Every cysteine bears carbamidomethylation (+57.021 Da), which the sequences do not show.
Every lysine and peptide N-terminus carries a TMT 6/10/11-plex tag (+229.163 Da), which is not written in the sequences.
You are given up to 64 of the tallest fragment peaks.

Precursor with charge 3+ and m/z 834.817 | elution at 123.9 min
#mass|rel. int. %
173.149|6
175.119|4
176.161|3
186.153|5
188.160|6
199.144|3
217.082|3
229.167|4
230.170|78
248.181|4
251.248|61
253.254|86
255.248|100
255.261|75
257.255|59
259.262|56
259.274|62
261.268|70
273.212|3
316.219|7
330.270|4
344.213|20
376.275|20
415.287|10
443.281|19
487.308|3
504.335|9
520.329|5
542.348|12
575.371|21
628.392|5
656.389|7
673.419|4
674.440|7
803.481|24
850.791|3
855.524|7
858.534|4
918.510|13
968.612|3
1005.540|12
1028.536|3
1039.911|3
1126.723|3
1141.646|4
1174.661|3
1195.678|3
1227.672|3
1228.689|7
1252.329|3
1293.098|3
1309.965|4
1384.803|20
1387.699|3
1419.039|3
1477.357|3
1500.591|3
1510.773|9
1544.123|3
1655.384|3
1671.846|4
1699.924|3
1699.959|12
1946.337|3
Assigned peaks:
y1	376.275
y2	504.335
y3	575.371
y4	674.440
y5	803.481
y6	918.510
y7	1005.540
b1	344.213
b2	443.281
b3	542.348
b4	656.389
b6	1126.723
b7²⁺	628.392
b11	1699.959
y2-NH3	487.308
a1	316.219
a2	415.287
intact tag	230.170
Proposed peptides:
  NVVNKLEEISN(deam)EVAQK (0.99)
PTMs: deamidation on N11
Chemical formula: C101[13C]12H191N24[15N]3O35
Matched intensity: 28%
From protein: Vitellogenin (MGAL_10B083961, A0A8B6F3S5)
Taxon: Mytilus galloprovincialis
Neutral mass: 2501.429 Da

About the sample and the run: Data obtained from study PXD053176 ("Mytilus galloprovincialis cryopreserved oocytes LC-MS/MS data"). The specimen is from Mytilus galloprovincialis. Conditions of this sample: material: oocytes; multiplexed conditions: seawater control, DMSO 1.5 M, ethylene glycol 1.5 M, each cryoprotectant with flash freezing or monitored slow freezing; fraction: 3. Digestion of the proteins employed trypsin. Instrument = LTQ Orbitrap Elite.